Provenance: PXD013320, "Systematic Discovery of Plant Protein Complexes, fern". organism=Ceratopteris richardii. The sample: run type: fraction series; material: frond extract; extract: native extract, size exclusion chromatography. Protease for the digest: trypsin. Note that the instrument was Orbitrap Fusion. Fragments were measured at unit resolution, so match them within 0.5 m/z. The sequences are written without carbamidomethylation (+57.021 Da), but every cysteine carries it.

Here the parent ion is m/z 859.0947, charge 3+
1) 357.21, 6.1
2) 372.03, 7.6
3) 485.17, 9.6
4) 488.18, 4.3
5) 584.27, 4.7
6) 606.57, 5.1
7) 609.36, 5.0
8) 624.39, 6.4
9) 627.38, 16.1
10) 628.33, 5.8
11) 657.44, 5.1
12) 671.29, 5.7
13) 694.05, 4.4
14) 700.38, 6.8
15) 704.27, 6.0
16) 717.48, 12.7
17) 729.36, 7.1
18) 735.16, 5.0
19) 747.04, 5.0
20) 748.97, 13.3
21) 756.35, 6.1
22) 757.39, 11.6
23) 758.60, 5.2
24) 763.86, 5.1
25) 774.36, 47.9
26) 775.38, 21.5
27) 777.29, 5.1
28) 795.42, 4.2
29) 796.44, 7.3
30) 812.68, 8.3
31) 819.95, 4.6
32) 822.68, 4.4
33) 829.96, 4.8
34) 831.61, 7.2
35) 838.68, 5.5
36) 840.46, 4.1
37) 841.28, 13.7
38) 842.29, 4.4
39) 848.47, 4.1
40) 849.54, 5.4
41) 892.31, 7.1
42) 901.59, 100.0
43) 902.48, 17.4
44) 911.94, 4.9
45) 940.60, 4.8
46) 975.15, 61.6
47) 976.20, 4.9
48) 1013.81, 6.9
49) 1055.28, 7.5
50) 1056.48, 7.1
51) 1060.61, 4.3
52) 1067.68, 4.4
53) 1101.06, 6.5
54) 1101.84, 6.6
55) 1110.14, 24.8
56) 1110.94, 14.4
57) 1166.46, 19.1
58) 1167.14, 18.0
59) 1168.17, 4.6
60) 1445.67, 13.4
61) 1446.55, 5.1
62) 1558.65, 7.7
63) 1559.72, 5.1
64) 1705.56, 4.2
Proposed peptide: VSQQALFPDNTYGVDSGGDPAVIPK - 90%
Chemical formula: C114H175N29O39 | Precursor error: +0.8 ppm | Matched intensity: 53% | Bonds covered: 9 of 24 | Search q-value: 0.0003 | Neutral mass: 2574.262 Da | Residues the ladder does not order: V1-L6, P8-D9, N10-D15, S16-G17, G18-D19, P20-A21, P24-K25
Identified fragments:
1) 357.21, 6.1 [y3]
2) 372.03, 7.6 [?]
3) 485.17, 9.6 [?]
4) 488.18, 4.3 [?]
5) 584.27, 4.7 [?]
6) 606.57, 5.1 [?]
7) 609.36, 5.0 [b6-18]
8) 624.39, 6.4 [y6]
9) 627.38, 16.1 [b6]
10) 628.33, 5.8 [b6 13C]
11) 657.44, 5.1 [?]
12) 671.29, 5.7 [?]
13) 694.05, 4.4 [?]
14) 700.38, 6.8 [?]
15) 704.27, 6.0 [?]
16) 717.48, 12.7 [?]
17) 729.36, 7.1 [?]
18) 735.16, 5.0 [?]
19) 747.04, 5.0 [?]
20) 748.97, 13.3 [?]
21) 756.35, 6.1 [b7-18]
22) 757.39, 11.6 [b7-17]
23) 758.60, 5.2 [?]
24) 763.86, 5.1 [?]
25) 774.36, 47.9 [b7]
26) 775.38, 21.5 [b7 13C]
27) 777.29, 5.1 [?]
28) 795.42, 4.2 [y16(2+)]
29) 796.44, 7.3 [y8]
30) 812.68, 8.3 [?]
31) 819.95, 4.6 [?]
32) 822.68, 4.4 [?]
33) 829.96, 4.8 [?]
34) 831.61, 7.2 [?]
35) 838.68, 5.5 [?]
36) 840.46, 4.1 [?]
37) 841.28, 13.7 [?]
38) 842.29, 4.4 [?]
39) 848.47, 4.1 [?]
40) 849.54, 5.4 [?]
41) 892.31, 7.1 [?]
42) 901.59, 100.0 [y18(2+)]
43) 902.48, 17.4 [?]
44) 911.94, 4.9 [?]
45) 940.60, 4.8 [y10]
46) 975.15, 61.6 [y19(2+)]
47) 976.20, 4.9 [?]
48) 1013.81, 6.9 [?]
49) 1055.28, 7.5 [?]
50) 1056.48, 7.1 [?]
51) 1060.61, 4.3 [b21(2+)]
52) 1067.68, 4.4 [?]
53) 1101.06, 6.5 [b22-18(2+)]
54) 1101.84, 6.6 [?]
55) 1110.14, 24.8 [b22(2+)]
56) 1110.94, 14.4 [?]
57) 1166.46, 19.1 [b23(2+)]
58) 1167.14, 18.0 [?]
59) 1168.17, 4.6 [?]
60) 1445.67, 13.4 [?]
61) 1446.55, 5.1 [?]
62) 1558.65, 7.7 [?]
63) 1559.72, 5.1 [?]
64) 1705.56, 4.2 [?]